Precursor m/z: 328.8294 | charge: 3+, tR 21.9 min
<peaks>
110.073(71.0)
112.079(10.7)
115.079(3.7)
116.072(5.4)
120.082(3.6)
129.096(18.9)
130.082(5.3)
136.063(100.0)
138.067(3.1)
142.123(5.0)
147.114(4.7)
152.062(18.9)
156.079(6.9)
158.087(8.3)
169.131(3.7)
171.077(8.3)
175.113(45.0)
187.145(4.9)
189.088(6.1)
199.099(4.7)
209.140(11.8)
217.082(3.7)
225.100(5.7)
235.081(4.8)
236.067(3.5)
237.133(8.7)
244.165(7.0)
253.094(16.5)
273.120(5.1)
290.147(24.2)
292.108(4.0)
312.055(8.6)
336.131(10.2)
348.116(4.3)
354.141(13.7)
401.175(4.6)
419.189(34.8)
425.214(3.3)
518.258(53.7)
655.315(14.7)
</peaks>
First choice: LTDHVEDR - confident
Modified residues: none; Molecular formula: C40H65N13O16; Error: -0.9 ppm; Backbone bonds with an ion: 4 of 7
Peak labels: 290.147 is y2; 419.189 is y3; 518.258 is y4; 655.315 is y5; 273.120 is y2-NH3; 401.175 is y3-H2O; 187.145 is a2; 336.131 is internal TDH-H2O; 354.141 is internal TDH; 110.073 is Imm-H

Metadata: The sample under study is from Solanum tuberosum. Sample conditions: material: tuber tissue. Protein digestion was performed with trypsin. The instrument was Q Exactive.